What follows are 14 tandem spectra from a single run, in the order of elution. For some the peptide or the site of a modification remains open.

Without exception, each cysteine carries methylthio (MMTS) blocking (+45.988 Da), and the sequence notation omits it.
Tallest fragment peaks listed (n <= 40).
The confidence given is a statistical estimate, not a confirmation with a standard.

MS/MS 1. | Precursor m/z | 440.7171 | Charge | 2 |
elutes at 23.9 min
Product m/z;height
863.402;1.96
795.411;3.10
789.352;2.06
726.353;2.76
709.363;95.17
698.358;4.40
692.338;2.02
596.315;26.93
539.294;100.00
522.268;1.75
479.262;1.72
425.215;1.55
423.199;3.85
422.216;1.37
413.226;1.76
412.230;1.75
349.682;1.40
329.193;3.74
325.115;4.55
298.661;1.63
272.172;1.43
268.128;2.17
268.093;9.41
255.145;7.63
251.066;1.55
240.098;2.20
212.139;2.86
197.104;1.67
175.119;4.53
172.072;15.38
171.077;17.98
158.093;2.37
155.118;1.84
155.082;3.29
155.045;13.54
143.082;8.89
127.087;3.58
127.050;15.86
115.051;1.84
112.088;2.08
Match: GNP[+15.9949]GPP[+15.9949]GPR - 0.75
Fragment ions: y1 175.12; y2 272.17; y3 329.19; y5 539.29; y6 596.32; y6²⁺ 298.66; y7 709.36; b2 172.07; y1-NH3 158.09; y2-NH3 255.15; y4-NH3 425.22; y5-NH3 522.27; y7-NH3 692.34; b2-NH3 155.05; b3-NH3 268.09; b4-NH3 325.12; GP-CO internal 127.09; P[+15.9949]G-CO internal 143.08; GP internal 155.08; P[+15.9949]G internal 171.08; P[+15.9949]GP internal 268.13; imm R-NH3 112.09

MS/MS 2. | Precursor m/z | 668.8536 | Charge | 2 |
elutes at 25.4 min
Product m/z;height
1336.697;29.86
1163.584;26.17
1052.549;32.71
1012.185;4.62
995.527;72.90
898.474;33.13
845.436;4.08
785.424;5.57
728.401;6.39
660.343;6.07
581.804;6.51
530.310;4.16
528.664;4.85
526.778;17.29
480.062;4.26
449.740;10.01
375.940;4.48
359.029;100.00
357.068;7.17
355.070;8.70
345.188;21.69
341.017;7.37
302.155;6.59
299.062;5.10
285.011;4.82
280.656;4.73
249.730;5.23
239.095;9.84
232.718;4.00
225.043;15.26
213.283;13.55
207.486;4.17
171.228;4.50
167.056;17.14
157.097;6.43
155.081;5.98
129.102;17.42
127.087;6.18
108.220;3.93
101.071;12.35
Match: GVQGPP[+15.9949]GPTGKP[+15.9949]GR - 0.75
Fragment ions: y3 345.19; y5 530.31; y7 728.40; y8 785.42; y9 898.47; y9²⁺ 449.74; y10 995.53; y11 1052.55; y11²⁺ 526.78; b2 157.10; y12-NH3 1163.58; a2 129.10; p-NH3²⁺ 660.34; p 1336.70; GP-CO internal 127.09; GP internal 155.08; imm Q 101.07

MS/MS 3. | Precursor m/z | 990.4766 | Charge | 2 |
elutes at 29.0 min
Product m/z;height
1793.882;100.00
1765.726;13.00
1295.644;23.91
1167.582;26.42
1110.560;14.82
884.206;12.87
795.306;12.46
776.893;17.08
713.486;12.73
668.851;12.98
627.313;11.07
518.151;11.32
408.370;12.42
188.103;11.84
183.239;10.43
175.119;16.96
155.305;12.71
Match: GEP[+15.9949]GATGVQGPP[+15.9949]GPAGEEGKR - 0.35
Fragment ions: y1 175.12; y11 1110.56; y12 1167.58; y13 1295.64; y16²⁺ 776.89; y19 1793.88

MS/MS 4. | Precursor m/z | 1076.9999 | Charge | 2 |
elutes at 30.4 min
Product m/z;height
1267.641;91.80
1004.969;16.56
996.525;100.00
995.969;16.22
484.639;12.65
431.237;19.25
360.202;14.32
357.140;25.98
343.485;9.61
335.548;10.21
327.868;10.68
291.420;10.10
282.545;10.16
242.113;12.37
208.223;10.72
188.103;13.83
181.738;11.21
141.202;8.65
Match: GSP[+15.9949]GADGP[+15.9949]AGSP[+15.9949]GTP[+15.9949]GPQGIAGQR - 0.30
Fragment ions: y3 360.20; y4 431.24; y10 996.53; y13 1267.64; y22²⁺ 1004.97; y22-H2O²⁺ 995.97; P[+15.9949]GA internal 242.11; P[+15.9949]GAD internal 357.14

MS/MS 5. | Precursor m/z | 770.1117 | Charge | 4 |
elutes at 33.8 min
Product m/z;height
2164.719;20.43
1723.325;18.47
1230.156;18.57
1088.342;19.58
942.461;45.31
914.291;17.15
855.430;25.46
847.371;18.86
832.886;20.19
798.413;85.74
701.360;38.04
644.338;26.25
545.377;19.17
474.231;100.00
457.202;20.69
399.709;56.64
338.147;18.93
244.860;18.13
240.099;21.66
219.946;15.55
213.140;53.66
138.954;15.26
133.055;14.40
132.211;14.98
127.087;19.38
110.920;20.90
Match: GP[+15.9949]SGAP[+15.9949]GPDGNKGEAGAVGAP[+15.9949]GSAGASGPGGLP[+15.9949]GER - 0.30; GPSGAP[+15.9949]GP[+15.9949]DGNKGEAGAVGAP[+15.9949]GSAGASGPGGLP[+15.9949]GER - 0.05
Localization is not certain.
Fragment ions (first sequence): y4 474.23; y6 644.34; y7 701.36; y8 798.41; y8²⁺ 399.71; y9 855.43; y10 942.46; y4-NH3 457.20; b3-H2O 240.10

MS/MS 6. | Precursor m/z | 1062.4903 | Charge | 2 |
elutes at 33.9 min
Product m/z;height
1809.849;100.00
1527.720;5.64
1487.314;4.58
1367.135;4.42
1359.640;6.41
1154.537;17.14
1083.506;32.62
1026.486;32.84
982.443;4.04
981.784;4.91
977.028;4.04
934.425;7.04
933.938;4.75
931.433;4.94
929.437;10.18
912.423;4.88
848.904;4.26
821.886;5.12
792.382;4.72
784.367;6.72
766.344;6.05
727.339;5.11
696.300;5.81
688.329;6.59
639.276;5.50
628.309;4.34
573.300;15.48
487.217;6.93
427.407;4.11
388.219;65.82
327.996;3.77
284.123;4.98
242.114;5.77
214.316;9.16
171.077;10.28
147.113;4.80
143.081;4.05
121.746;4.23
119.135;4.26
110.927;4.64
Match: GEAGP[+15.9949]P[+15.9949]GPAGFAGPP[+15.9949]GADGQP[+15.9949]GAK - 0.70
Fragment ions: y1 147.11; y4 388.22; y6 573.30; y7 688.33; y10 929.44; y11 1026.49; y12 1083.51; y13 1154.54; y18²⁺ 792.38; y19²⁺ 848.90; y20 1809.85; y21²⁺ 933.94; b9 766.34; y10-NH3 912.42; GP[+15.9949]-CO internal 143.08; GP[+15.9949] internal 171.08; QP[+15.9949] internal 242.11; GP[+15.9949]P[+15.9949] internal 284.12

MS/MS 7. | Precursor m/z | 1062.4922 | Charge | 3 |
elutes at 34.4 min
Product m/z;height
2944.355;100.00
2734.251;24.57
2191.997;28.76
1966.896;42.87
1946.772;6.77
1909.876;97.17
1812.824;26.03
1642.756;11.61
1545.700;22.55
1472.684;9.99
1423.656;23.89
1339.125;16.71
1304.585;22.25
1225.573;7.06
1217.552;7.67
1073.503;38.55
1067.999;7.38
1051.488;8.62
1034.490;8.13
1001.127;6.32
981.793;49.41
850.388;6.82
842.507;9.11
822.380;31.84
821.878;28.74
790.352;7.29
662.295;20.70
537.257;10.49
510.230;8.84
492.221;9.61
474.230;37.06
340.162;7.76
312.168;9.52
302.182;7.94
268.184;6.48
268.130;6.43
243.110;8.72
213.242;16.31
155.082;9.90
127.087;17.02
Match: GGAGPP[+15.9949]GP[+15.9949]EGGKGPAGPP[+15.9949]GPP[+15.9949]GASGSP[+15.9949]GLQGMP[+15.9949]GER - 0.30
Fragment ions: y4 474.23; y6 662.30; y7 790.35; y10 1073.50; y10²⁺ 537.26; y12 1217.55; y13 1304.59; y16 1545.70; y17 1642.76; y17²⁺ 821.88; y18²⁺ 850.39; y19 1812.82; y20 1909.88; y21 1966.90; y23²⁺ 1068.00; y24 2192.00; y31²⁺ 1423.66; b4 243.11; b5 340.16; b7 510.23; b13 1051.49; b7-H2O 492.22; a5 312.17; GP-CO internal 127.09; GP internal 155.08; GPP[+15.9949] internal 268.13; y17²⁺ isotope 822.38

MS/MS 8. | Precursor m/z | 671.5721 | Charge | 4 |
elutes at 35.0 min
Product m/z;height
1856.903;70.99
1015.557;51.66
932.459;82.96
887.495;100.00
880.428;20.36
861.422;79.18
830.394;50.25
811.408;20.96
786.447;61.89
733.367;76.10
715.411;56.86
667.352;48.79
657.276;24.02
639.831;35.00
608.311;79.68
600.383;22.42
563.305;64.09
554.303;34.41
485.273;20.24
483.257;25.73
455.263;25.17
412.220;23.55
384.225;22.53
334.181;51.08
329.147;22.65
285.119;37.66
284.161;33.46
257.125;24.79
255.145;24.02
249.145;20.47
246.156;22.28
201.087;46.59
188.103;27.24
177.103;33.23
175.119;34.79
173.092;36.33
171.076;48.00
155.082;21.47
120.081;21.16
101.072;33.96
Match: GFPGNP[+15.9949]GPP[+15.9949]GSP[+15.9949]GAAGHQGAIGSP[+15.9949]GPAGPR - 0.10; GFP[+15.9949]GNPGPP[+15.9949]GSP[+15.9949]GAAGHQGAIGSP[+15.9949]GPAGPR - 0.10; GFP[+15.9949]GNP[+15.9949]GPPGSP[+15.9949]GAAGHQGAIGSP[+15.9949]GPAGPR - 0.10; GFP[+15.9949]GNP[+15.9949]GPP[+15.9949]GSPGAAGHQGAIGSP[+15.9949]GPAGPR - 0.10
Localization is not certain.
Fragment ions (first sequence): y1 175.12; y5²⁺ 249.15; y6 554.30; y7 667.35; y7²⁺ 334.18; y9 811.41; y2-NH3 255.15; a2 177.10; imm Q 101.07; imm F 120.08

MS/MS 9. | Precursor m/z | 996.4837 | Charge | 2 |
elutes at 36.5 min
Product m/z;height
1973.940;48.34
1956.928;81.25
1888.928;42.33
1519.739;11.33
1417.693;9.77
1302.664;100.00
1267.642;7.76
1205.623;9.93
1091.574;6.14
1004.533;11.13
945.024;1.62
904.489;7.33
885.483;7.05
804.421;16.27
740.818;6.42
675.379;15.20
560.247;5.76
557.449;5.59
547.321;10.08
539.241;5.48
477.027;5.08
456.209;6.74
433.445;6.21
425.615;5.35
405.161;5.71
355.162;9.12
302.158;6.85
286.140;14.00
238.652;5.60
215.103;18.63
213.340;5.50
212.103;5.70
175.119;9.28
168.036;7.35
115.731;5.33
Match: VN[+0.9840]ASTTDPNSTVEQSALTR - 0.90
Calculated mass: 1990.9443 Da | Source protein: Laminin subunit beta-1 (Lamb1, P02469) | Location: 1335-1353 | Stretches of unproven order: V1-N2, S4-T6, T11-V12, S15-T18
Fragment ions: y1 175.12; y5 547.32; y6 675.38; y7 804.42; y9 1004.53; y10 1091.57; y11 1205.62; y12 1302.66; y13 1417.69; b2 215.10; b3 286.14; y8-H2O 885.48; b4-H2O 355.16; b5-H2O 456.21; PN internal 212.10; STTD internal 405.16

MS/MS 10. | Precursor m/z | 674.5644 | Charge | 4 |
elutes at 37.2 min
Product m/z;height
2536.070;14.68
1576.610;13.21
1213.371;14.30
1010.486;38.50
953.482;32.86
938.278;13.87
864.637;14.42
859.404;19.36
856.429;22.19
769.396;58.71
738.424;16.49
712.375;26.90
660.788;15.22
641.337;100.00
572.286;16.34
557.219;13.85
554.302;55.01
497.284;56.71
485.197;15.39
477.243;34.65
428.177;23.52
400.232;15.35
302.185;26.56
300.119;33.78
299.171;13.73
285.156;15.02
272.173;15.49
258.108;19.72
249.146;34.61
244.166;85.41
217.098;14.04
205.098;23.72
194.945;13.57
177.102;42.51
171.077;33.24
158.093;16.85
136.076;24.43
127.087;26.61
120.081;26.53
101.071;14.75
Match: GFSGLQGPP[+15.9949]GSP[+15.9949]GSP[+15.9949]GEQGPSGASGPAGPR - 0.35
Fragment ions: y2 272.17; y4 400.23; y5 497.28; y5²⁺ 249.15; y6 554.30; y7 641.34; y8 712.38; y9 769.40; y10 856.43; y11 953.48; y11²⁺ 477.24; b2 205.10; y1-NH3 158.09; b6-H2O 572.29; a2 177.10; P[+15.9949]G internal 171.08; EQ internal 258.11; GLQ internal 299.17; P[+15.9949]GE internal 300.12; P[+15.9949]GEQ internal 428.18; P[+15.9949]GEQG internal 485.20; P[+15.9949]GSP[+15.9949]GE internal 557.22; imm Q 101.07; imm F 120.08

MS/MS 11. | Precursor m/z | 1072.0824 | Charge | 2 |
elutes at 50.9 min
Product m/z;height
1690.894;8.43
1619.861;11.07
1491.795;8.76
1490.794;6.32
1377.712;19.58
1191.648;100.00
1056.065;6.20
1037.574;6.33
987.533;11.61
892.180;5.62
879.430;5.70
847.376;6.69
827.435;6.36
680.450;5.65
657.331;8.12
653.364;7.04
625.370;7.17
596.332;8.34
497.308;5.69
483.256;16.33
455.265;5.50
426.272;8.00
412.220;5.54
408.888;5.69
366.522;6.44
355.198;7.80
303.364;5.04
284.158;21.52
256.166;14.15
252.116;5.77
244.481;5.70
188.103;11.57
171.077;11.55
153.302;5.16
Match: GLP[+15.9949]GIAGALGEPGPLGISGPP[+15.9949]GAR - 0.35
Fragment ions: y7 657.33; y9 827.44; y11 1037.57; y13 1191.65; y13²⁺ 596.33; y15 1377.71; y16 1490.79; b3 284.16; b8 653.36; a3 256.17; a8 625.37; P[+15.9949]G internal 171.08; P[+15.9949]GIA internal 355.20; P[+15.9949]GIAG internal 412.22; P[+15.9949]GIAGA internal 483.26; y16 isotope 1491.80

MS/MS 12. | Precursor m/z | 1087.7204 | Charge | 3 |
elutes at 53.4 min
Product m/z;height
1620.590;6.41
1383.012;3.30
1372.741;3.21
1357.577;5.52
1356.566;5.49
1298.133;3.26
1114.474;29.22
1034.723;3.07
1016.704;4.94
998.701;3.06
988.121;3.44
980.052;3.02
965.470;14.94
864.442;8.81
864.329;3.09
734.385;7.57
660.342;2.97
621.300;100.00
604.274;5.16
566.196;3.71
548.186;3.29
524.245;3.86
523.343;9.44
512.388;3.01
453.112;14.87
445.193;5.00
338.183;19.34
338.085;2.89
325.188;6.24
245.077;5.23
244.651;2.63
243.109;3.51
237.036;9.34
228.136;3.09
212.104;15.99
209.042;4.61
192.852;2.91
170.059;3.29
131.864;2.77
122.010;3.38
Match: no reliable match

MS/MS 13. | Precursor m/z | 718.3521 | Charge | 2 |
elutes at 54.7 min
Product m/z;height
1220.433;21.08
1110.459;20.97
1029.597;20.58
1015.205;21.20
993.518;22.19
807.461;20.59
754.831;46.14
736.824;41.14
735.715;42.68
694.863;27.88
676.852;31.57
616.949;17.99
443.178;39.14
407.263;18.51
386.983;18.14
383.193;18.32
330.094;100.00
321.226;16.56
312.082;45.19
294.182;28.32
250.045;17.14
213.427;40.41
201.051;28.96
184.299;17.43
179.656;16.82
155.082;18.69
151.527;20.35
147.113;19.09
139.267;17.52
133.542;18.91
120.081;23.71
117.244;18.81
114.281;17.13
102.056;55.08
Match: [+27.9949]-GDELADSALEIFK - 0.85
Calculated mass: 1434.6878 Da | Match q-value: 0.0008 | Source protein: Transforming growth factor-beta-induced protein ig-h3 (Tgfbi, P82198) | Location: 643-655 | Stretches of unproven order: G1-D2, A5-D6, S7-E10
Fragment ions: y1 147.11; y2 294.18; y3 407.26; y7 807.46; y9 993.52; b2 201.05; b3 330.09; b4 443.18; b3-H2O 312.08; imm E 102.06; imm F 120.08

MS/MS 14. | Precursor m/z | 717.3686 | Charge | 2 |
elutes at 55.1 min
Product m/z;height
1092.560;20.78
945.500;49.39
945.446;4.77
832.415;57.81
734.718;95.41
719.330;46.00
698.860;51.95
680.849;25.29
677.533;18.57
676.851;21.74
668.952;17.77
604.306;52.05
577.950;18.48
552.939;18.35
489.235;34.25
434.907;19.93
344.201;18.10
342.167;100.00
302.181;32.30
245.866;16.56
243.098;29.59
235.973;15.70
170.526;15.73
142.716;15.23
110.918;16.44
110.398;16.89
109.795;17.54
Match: [+27.9949]-DVVFLIDGSEGVR - 0.85
Calculated mass: 1432.7198 Da | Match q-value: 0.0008 | Source protein: Collagen alpha-3(VI) chain (Col6a3, E9PWQ3) | Location: 1026-1038 | Stretches of unproven order: D1-V2, G8-R13
Fragment ions: y6 604.31; y7 719.33; y8 832.42; y9 945.50; y10 1092.56; b2 243.10; b3 342.17; b4 489.24

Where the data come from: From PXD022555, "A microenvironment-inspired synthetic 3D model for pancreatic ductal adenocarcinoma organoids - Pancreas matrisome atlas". The sample material stems from Mus musculus. Enzymatic digestion was performed using trypsin. These spectra were measured on Q Exactive HF-X.